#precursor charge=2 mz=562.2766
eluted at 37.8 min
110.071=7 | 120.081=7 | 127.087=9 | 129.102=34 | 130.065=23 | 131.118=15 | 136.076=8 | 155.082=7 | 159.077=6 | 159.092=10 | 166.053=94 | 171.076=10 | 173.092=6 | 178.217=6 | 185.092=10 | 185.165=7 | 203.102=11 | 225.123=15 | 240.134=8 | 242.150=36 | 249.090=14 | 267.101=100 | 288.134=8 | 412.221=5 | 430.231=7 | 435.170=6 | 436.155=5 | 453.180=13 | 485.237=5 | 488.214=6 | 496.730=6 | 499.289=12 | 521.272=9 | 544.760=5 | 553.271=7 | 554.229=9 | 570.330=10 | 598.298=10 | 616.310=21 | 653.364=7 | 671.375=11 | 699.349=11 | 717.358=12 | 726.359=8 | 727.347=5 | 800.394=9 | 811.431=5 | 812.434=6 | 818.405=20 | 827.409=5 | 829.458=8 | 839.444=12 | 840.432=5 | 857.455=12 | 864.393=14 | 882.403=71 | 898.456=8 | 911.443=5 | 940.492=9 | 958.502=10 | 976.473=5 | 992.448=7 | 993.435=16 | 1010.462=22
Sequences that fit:
- IQKEATWTM(+15.99) | 99%
Mods: oxidation on M9
Elemental formula: C49H78N12O16S
Precursor mass error: +0.6 ppm
Explained intensity: 67%
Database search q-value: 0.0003
Observed mass: 1122.539 Da
Residues the ladder does not order: K3-E4
Fragment annotation:
110.071=7 (unassigned) | 120.081=7 (unassigned) | 127.087=9 (unassigned) | 129.102=34 (unassigned) | 130.065=23 (unassigned) | 131.118=15 (unassigned) | 136.076=8 (unassigned) | 155.082=7 (internal-AT-H2O) | 159.077=6 (unassigned) | 159.092=10 (immonium W) | 166.053=94 (y1) | 171.076=10 (unassigned) | 173.092=6 (internal-AT) | 178.217=6 (unassigned) | 185.092=10 (unassigned) | 185.165=7 (unassigned) | 203.102=11 (y2-CH4SO) | 225.123=15 (b2-NH3) | 240.134=8 (unassigned) | 242.150=36 (b2) | 249.090=14 (y2-H2O) | 267.101=100 (y2) | 288.134=8 (internal-TW) | 412.221=5 (unassigned) | 430.231=7 (internal-KEAT) | 435.170=6 (y3-H2O) | 436.155=5 (unassigned) | 453.180=13 (y3) | 485.237=5 (unassigned) | 488.214=6 (internal-EATW) | 496.730=6 (y8-H2O++) | 499.289=12 (b4) | 521.272=9 (unassigned) | 544.760=5 (unassigned) | 553.271=7 (p-H2O++) | 554.229=9 (y4) | 570.330=10 (b5) | 598.298=10 (unassigned) | 616.310=21 (unassigned) | 653.364=7 (b6-H2O) | 671.375=11 (b6) | 699.349=11 (unassigned) | 717.358=12 (unassigned) | 726.359=8 (unassigned) | 727.347=5 (unassigned) | 800.394=9 (unassigned) | 811.431=5 (unassigned) | 812.434=6 (unassigned) | 818.405=20 (y7-CH4SO) | 827.409=5 (unassigned) | 829.458=8 (a7) | 839.444=12 (b7-H2O) | 840.432=5 (b7-NH3) | 857.455=12 (b7) | 864.393=14 (y7-H2O) | 882.403=71 (y7) | 898.456=8 (unassigned) | 911.443=5 (unassigned) | 940.492=9 (b8-H2O) | 958.502=10 (b8) | 976.473=5 (unassigned) | 992.448=7 (y8-H2O) | 993.435=16 (y8-NH3) | 1010.462=22 (y8)

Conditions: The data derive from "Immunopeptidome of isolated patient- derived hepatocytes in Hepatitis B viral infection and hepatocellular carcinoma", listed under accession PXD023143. Sample origin: Homo sapiens. Experimental condition: extract: HLA-I bound peptides (immunoprecipitation). Prep note: protease digestion skipped. The instrument was Orbitrap Fusion Lumos, and the fragmentation method was HCD.